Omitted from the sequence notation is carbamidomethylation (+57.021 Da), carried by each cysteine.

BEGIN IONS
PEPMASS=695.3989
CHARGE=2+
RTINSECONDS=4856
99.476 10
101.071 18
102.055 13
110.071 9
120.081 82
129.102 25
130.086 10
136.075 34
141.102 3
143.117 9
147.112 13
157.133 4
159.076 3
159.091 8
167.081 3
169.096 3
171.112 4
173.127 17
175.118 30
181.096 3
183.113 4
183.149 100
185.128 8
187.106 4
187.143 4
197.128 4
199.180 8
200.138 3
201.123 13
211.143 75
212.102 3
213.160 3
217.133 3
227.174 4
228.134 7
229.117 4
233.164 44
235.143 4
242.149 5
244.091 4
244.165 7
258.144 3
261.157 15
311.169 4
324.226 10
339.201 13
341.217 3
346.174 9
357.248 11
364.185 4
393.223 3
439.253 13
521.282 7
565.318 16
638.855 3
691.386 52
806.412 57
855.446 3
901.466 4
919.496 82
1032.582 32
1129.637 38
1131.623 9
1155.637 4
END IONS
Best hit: LFPLLDGLQFAR, near certain
Chemical formula: C67H104N16O16 | Theoretical neutral mass: 1388.7816 Da | Precursor mass error: +1.2 ppm | Intensity explained: 72% | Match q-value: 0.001 | Protein match: EF-hand domain-containing protein (PTTT1_LOCUS53768, A0A8J9X9B1) | Position in protein: 214-225 | Termini: one end was not made by the enzyme | Order not shown by the fragments: G7-L8, F10-A11
Annotation: 175.12 [y1] | 393.22 [y3] | 521.28 [y4] | 691.39 [y6] | 806.41 [y7] | 919.50 [y8] | 1032.58 [y9] | 1129.64 [y10] | 565.32 [y10^2+] | 638.86 [y11^2+] | 261.16 [b2] | 233.16 [a2] | 143.12 [int GL-CO] | 171.11 [int GL] | 183.15 [int PL-CO] | 199.18 [int LL-CO] | 201.12 [int LD-CO] | 211.14 [int PL] | 227.17 [int LL] | 229.12 [int LD] | 242.15 [int LQ] | 324.23 [int PLL] | 439.25 [int PLLD] | 101.07 [imm(Q)] | 120.08 [imm(F)]

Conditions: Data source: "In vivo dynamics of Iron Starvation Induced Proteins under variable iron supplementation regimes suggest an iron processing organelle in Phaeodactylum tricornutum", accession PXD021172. The sample material stems from Phaeodactylum tricornutum. Experimental condition: material: cells. The proteins had been digested by trypsin. Instrument used: Q Exactive Plus.